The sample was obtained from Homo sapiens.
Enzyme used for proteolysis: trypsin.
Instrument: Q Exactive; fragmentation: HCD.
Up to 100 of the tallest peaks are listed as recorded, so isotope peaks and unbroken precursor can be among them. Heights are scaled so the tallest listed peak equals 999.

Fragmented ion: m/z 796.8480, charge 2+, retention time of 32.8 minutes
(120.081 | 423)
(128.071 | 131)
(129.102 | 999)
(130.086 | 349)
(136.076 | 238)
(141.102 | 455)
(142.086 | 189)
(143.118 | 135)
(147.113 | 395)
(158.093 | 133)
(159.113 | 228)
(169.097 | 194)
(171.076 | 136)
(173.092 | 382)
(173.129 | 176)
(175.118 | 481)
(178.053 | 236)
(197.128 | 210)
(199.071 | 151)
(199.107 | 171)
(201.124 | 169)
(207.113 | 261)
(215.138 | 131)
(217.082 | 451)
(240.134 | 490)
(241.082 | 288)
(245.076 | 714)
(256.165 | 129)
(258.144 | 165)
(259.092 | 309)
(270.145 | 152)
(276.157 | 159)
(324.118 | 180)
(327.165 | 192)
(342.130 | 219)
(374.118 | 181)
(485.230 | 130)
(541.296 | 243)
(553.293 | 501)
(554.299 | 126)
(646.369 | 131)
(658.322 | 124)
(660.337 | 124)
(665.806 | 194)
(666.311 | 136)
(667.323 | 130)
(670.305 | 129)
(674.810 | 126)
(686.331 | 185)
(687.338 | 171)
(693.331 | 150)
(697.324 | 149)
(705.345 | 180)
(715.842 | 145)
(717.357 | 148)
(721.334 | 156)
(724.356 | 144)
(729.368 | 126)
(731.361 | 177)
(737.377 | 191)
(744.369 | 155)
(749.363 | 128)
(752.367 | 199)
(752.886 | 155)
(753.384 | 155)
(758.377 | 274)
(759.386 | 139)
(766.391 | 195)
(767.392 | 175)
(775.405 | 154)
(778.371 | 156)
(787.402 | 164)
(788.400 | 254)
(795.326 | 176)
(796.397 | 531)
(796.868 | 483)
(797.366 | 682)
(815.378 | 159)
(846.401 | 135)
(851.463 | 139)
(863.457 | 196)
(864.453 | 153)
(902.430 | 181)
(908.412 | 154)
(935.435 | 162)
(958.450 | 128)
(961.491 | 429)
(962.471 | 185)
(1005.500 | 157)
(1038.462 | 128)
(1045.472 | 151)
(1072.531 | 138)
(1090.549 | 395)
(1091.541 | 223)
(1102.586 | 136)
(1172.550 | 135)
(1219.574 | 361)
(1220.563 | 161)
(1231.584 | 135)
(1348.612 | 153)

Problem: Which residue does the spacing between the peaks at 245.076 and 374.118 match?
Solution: It works out to 129.042, which fits glutamate (E) (residue mass 129.043).

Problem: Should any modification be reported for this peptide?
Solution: None to report.

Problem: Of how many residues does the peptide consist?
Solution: 13 amino acid residues.

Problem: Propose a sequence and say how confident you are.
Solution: DEEEEGEEKLEEK
Certainty: 99%
Also possible: n/a

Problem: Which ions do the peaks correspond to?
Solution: y1-H2O 129.102, y1-NH3 130.086, y1 147.113, a2 217.082, b2 245.076, y2-H2O 258.144, y2 276.157, b3 374.118, y5 646.369, y11-H2O 2+ 665.806, y11-H2O 2+ isotope 666.311, y11 2+ 674.810, y6-NH3 758.377, y6-NH3 isotope 759.386, y6 775.405, y8 961.491, y9-H2O 1072.531, y9 1090.549, y9 isotope 1091.541, y10 1219.574, y10 isotope 1220.563, y11 1348.612

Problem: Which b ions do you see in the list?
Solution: b2 and b3.